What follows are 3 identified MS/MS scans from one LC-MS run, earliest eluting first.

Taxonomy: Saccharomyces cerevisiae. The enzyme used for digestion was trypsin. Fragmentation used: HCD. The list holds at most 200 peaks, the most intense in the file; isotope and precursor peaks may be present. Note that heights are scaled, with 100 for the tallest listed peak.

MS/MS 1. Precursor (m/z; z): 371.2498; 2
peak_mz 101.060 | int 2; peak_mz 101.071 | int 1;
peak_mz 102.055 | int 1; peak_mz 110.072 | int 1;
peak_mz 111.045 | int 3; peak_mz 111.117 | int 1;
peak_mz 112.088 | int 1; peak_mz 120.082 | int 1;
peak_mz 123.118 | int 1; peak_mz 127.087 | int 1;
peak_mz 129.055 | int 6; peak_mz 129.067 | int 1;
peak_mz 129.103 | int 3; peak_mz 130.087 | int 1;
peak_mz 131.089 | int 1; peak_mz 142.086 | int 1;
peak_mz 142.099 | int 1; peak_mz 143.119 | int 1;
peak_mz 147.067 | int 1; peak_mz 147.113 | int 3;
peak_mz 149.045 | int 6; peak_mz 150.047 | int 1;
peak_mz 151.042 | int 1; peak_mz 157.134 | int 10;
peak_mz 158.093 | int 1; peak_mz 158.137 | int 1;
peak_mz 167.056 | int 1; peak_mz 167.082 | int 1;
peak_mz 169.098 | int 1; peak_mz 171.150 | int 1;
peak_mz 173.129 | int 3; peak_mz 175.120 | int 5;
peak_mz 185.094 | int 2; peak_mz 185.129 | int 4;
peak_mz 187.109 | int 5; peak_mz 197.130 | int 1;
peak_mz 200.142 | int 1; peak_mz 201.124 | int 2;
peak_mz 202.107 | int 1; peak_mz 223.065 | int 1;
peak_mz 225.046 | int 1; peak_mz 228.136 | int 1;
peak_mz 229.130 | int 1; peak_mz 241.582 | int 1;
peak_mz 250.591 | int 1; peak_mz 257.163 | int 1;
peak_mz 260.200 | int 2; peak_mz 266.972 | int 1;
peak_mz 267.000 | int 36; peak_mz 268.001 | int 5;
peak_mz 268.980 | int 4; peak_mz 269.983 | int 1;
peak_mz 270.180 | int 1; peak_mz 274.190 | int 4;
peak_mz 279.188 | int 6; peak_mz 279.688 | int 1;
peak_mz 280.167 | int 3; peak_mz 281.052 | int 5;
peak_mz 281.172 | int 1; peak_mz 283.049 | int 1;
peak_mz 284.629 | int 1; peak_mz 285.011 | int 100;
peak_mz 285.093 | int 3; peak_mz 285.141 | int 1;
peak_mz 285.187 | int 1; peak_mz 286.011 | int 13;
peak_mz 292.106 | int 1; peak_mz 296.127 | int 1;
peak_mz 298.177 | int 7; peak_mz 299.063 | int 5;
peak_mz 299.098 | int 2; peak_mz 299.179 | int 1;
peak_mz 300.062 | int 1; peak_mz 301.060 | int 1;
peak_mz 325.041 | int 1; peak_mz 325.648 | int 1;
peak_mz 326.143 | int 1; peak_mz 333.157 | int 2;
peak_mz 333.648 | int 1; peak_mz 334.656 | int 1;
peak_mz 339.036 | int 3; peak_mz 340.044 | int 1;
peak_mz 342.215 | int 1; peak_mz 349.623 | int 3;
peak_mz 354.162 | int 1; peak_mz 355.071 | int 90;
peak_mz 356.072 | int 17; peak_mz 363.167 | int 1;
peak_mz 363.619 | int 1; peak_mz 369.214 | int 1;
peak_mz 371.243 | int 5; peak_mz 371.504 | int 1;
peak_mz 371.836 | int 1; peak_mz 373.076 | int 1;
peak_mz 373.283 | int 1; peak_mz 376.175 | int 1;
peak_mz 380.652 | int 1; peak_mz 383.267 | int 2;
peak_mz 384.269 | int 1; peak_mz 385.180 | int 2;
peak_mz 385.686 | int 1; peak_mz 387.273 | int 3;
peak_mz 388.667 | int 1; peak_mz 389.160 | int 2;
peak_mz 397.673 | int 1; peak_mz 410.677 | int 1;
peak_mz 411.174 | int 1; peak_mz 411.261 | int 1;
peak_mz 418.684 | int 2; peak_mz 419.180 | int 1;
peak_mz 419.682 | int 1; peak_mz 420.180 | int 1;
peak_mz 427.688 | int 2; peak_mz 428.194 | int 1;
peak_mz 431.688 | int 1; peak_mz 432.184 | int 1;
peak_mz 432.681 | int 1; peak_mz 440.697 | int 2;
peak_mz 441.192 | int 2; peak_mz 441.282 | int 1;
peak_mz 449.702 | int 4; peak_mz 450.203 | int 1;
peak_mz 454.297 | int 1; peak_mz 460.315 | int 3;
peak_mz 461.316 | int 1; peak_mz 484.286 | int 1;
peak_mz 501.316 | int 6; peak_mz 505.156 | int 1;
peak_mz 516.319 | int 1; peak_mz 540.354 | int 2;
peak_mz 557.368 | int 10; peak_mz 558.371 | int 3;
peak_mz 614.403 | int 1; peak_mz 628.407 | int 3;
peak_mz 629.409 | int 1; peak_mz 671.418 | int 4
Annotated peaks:
mz,ion
557.368,y5
157.134,a2
279.188,y5(2+)
185.129,b2
628.407,y6
129.103,y1-H2O
460.315,y4
558.371,y5 isotope
147.113,y1
260.200,y2
373.283,y3
629.409,y6 isotope
279.688,y5(2+) isotope
461.316,y4 isotope
369.214,b4
130.087,y1-NH3
158.137,a2 isotope
270.180,y5-H2O(2+)
What it could be:
1) IAPSLIK: 0.90

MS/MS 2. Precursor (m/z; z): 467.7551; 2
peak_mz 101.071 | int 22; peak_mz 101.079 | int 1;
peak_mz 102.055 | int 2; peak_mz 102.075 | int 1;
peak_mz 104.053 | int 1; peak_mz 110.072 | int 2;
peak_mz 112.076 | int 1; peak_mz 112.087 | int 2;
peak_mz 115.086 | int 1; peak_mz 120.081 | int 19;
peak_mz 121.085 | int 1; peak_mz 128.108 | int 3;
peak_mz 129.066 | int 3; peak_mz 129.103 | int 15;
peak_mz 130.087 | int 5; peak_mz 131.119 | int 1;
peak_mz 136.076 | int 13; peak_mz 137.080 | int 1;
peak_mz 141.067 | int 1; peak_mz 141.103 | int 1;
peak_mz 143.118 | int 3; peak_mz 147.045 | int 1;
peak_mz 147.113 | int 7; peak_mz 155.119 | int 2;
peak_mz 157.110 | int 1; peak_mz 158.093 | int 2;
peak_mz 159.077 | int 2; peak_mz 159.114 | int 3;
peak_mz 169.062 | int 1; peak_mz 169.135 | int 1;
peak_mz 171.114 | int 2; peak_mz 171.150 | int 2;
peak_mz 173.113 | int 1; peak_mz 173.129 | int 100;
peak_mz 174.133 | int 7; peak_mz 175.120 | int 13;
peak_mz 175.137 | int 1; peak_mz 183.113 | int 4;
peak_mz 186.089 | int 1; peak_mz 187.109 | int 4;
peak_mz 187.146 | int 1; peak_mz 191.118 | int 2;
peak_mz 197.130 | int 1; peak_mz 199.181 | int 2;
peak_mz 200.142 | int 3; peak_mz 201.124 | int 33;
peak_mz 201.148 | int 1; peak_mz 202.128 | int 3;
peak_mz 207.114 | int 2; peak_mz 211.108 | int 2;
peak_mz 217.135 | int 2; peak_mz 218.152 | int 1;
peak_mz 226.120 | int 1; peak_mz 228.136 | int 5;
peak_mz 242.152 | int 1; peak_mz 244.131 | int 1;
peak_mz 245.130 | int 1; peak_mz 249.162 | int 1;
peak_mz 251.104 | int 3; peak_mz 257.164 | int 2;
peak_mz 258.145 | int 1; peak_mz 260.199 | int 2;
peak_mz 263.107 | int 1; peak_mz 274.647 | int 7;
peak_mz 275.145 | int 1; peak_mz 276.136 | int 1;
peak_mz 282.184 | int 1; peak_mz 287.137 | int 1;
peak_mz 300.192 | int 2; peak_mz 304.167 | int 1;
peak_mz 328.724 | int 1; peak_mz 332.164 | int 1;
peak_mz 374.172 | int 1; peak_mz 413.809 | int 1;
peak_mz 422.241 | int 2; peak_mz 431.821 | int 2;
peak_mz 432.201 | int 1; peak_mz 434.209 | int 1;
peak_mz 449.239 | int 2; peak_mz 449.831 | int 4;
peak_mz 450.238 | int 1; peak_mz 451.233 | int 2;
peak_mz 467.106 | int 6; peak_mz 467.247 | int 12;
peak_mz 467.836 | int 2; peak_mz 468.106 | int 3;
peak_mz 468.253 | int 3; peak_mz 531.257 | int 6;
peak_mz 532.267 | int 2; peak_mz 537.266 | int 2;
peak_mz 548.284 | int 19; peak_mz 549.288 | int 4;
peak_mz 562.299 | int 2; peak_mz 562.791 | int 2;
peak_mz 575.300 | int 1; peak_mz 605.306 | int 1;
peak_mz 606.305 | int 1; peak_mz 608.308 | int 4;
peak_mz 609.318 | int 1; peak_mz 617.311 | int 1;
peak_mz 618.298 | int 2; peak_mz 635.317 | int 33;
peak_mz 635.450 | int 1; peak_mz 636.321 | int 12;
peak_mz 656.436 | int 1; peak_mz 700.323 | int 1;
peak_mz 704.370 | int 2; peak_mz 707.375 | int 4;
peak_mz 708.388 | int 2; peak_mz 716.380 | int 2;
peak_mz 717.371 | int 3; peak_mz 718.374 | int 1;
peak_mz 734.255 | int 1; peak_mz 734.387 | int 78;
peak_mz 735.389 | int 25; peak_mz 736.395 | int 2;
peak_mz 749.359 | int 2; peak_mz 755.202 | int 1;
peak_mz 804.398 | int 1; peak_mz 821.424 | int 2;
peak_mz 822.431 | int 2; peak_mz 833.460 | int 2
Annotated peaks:
mz,ion
173.129,a2
734.387,y6
201.124,b2
635.317,y5
735.389,y6 isotope
548.284,y4
120.081,imm(F)
175.120,y1
636.321,y5 isotope
274.647,y4(2+)
174.133,a2 isotope
531.257,y4-NH3
549.288,y4 isotope
183.113,b2-H2O
187.109,int. VS
159.114,int. VS-CO
202.128,b2 isotope
716.380,y6-H2O
618.298,y5-NH3
300.192,b3
736.395,y6 2nd isotope
112.087,imm(R-NH3)
451.233,y3
833.460,y7
158.093,y1-NH3
102.055,imm(E)
217.135,int. PF-CO
121.085,imm(F) isotope
175.137,a2 2nd isotope
245.130,int. PF
287.137,y2-NH3
304.167,y2
617.311,y5-H2O
332.164,int. SPF
374.172,int. PFE
282.184,b3-H2O
157.110,y1-H2O
434.209,y3-NH3
What it could be:
1) TVVSPFER: 0.99

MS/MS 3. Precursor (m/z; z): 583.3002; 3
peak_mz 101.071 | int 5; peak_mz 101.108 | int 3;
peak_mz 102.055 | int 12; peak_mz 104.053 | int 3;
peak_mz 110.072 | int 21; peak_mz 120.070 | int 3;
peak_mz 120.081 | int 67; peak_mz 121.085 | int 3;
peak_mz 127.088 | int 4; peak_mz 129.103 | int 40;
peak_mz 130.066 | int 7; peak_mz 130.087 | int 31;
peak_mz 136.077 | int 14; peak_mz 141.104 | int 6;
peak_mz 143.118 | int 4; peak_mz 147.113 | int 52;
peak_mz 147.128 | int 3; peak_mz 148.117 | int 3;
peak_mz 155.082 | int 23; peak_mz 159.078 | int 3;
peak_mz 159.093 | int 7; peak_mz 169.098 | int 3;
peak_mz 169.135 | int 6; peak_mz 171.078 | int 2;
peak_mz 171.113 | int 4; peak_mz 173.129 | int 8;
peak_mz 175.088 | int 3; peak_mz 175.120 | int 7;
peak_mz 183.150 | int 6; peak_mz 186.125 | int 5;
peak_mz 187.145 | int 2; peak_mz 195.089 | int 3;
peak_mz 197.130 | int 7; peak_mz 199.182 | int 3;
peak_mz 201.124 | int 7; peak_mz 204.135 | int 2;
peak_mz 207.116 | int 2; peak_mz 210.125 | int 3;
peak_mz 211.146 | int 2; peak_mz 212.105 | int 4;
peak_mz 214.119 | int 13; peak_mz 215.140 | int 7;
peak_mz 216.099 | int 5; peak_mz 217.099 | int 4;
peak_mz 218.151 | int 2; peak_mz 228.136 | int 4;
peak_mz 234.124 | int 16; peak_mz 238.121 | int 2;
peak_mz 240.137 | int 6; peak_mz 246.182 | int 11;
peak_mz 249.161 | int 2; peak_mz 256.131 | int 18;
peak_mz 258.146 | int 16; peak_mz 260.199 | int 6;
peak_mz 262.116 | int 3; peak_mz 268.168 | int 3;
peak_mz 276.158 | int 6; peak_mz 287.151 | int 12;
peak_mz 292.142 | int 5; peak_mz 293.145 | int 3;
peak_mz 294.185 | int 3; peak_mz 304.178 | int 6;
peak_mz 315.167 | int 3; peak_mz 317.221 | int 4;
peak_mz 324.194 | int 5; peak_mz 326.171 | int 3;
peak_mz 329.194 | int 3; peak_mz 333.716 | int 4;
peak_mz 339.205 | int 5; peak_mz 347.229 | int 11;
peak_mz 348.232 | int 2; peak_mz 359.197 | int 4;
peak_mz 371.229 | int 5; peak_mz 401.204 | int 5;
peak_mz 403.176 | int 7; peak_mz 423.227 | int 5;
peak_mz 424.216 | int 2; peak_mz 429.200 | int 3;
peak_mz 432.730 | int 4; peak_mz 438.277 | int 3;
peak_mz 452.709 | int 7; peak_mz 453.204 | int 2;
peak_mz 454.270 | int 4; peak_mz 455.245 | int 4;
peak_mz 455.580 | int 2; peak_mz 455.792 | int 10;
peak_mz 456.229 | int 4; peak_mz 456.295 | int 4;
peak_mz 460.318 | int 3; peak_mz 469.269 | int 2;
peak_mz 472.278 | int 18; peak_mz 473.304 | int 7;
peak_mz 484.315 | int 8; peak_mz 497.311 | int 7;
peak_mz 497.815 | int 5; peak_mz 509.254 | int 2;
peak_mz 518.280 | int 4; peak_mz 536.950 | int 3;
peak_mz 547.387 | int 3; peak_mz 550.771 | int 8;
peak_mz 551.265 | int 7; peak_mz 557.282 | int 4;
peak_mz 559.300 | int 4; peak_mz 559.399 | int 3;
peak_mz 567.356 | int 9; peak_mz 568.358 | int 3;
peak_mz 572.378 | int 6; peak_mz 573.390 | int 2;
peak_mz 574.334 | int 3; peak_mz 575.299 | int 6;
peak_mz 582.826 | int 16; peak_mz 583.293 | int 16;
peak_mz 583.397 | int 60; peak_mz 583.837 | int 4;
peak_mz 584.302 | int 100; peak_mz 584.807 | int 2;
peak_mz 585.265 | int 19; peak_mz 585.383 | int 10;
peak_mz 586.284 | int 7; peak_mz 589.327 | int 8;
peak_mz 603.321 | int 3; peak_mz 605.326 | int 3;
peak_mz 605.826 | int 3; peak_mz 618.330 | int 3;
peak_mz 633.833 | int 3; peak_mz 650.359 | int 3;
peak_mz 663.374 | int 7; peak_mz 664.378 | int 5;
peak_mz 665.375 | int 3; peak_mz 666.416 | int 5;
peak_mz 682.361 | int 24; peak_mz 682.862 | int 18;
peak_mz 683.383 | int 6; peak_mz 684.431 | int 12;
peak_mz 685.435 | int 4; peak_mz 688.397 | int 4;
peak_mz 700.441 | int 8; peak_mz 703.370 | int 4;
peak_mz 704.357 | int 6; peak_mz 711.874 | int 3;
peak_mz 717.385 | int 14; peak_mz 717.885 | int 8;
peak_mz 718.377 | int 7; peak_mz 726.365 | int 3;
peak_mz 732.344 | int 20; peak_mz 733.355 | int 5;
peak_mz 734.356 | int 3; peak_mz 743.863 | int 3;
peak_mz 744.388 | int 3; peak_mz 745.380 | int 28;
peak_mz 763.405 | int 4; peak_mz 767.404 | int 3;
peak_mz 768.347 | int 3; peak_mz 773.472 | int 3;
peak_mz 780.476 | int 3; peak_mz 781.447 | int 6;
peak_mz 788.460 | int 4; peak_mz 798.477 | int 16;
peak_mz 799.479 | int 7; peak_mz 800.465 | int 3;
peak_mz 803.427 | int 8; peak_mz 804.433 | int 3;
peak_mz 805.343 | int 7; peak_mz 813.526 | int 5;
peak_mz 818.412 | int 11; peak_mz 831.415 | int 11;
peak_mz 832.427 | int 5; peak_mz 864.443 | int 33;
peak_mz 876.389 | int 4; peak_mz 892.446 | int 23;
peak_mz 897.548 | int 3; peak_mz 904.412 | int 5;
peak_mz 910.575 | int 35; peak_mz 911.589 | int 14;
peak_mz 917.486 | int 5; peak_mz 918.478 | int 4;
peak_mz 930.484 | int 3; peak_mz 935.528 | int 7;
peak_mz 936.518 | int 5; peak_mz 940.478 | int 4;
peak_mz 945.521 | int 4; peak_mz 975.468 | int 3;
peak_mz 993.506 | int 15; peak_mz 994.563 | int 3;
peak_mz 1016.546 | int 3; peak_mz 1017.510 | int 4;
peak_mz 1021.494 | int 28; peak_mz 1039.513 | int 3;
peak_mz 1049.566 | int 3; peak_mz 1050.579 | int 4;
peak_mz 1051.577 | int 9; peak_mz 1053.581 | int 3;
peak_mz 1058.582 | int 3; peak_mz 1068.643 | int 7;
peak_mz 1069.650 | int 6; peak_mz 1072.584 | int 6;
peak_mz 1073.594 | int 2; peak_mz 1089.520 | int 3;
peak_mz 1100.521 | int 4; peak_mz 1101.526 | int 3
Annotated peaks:
mz,ion
120.081,imm(F)
147.113,y1
129.103,y1-H2O
130.087,y1-NH3
732.344,b6
472.278,y4
102.055,imm(E)
818.412,y7
831.415,b7
917.486,y8
456.229,b4
454.270,y4-H2O
603.321,y5
101.108,imm(K)
326.171,int. PLD
104.053,imm(M)
1016.546,y9
930.484,b8
315.167,int. VTN
121.085,imm(F) isotope
148.117,y1 isotope
What it could be:
1) RANNEFVVTNMPLDK: 0.99